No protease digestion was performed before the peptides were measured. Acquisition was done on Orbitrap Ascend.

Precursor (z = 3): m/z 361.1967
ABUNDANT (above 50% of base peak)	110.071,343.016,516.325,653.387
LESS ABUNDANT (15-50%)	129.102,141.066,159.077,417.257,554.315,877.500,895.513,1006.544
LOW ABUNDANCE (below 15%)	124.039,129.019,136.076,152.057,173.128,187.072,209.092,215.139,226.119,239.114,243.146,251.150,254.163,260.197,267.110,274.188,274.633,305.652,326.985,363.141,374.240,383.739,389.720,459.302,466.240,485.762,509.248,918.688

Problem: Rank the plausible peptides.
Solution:
* GEELHGGKRV (99%)

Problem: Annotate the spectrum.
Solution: 110.071 is H immonium, 159.077 is a2, 187.072 is b2, 243.146 is int GGK, 251.150 is int LH, 274.188 is y2, 383.739 is y7 2+, 459.302 is y4, 516.325 is y5, 653.387 is y6, 877.500 is y8-H2O, 895.513 is y8, 1006.544 is y9-H2O